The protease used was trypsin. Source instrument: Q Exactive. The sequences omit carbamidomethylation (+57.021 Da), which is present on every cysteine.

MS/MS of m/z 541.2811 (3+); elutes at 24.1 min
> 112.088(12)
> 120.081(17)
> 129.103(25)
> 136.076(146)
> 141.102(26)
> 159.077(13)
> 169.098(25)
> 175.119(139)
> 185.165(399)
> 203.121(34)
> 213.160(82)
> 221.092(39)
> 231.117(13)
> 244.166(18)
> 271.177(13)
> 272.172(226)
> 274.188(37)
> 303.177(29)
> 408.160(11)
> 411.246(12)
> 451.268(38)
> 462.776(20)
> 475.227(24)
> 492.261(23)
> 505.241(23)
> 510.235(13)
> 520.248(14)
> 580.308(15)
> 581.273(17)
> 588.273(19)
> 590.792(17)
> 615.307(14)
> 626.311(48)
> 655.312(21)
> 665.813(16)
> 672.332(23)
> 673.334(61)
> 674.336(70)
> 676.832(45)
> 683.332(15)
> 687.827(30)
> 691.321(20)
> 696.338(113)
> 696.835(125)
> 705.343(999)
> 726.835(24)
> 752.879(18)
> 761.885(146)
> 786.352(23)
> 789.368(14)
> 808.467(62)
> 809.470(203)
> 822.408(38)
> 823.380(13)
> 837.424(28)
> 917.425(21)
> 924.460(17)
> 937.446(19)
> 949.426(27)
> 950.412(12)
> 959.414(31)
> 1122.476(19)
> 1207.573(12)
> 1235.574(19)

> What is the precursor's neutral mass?
1620.821 Da, the result of (m/z minus 1.00728) times 3.

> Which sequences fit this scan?
VIGTASRDNQEYLR (very high)

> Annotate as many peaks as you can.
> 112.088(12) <R-NH3 immonium>
> 120.081(17) <?>
> 129.103(25) <?>
> 136.076(146) <Y immonium>
> 141.102(26) <?>
> 159.077(13) <int. GT>
> 169.098(25) <?>
> 175.119(139) <y1>
> 185.165(399) <a2>
> 203.121(34) <?>
> 213.160(82) <b2>
> 221.092(39) <?>
> 231.117(13) <?>
> 244.166(18) <?>
> 271.177(13) <y2-NH3>
> 272.172(226) <?>
> 274.188(37) <?>
> 303.177(29) <?>
> 408.160(11) <?>
> 411.246(12) <?>
> 451.268(38) <y3>
> 462.776(20) <?>
> 475.227(24) <?>
> 492.261(23) <?>
> 505.241(23) <?>
> 510.235(13) <?>
> 520.248(14) <?>
> 580.308(15) <y4>
> 581.273(17) <?>
> 588.273(19) <?>
> 590.792(17) <y9^2>
> 615.307(14) <?>
> 626.311(48) <y10^2>
> 655.312(21) <?>
> 665.813(16) <?>
> 672.332(23) <?>
> 673.334(61) <?>
> 674.336(70) <?>
> 676.832(45) <y11^2>
> 683.332(15) <?>
> 687.827(30) <?>
> 691.321(20) <?>
> 696.338(113) <y12-H2O^2>
> 696.835(125) <y12-NH3^2>
> 705.343(999) <y12^2>
> 726.835(24) <?>
> 752.879(18) <y13-H2O^2>
> 761.885(146) <y13^2>
> 786.352(23) <?>
> 789.368(14) <?>
> 808.467(62) <?>
> 809.470(203) <?>
> 822.408(38) <y6>
> 823.380(13) <?>
> 837.424(28) <?>
> 917.425(21) <?>
> 924.460(17) <?>
> 937.446(19) <y7>
> 949.426(27) <?>
> 950.412(12) <?>
> 959.414(31) <?>
> 1122.476(19) <?>
> 1207.573(12) <?>
> 1235.574(19) <?>

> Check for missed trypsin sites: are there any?
n = 1; after R7.

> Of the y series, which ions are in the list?
y1, y3, y4, y6, y7, y9, y10, y11, y12 and y13.

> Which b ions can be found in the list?
b2.

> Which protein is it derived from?
Oxidoreductase (FRAAL3434, Q0RK80), residues 184 to 197.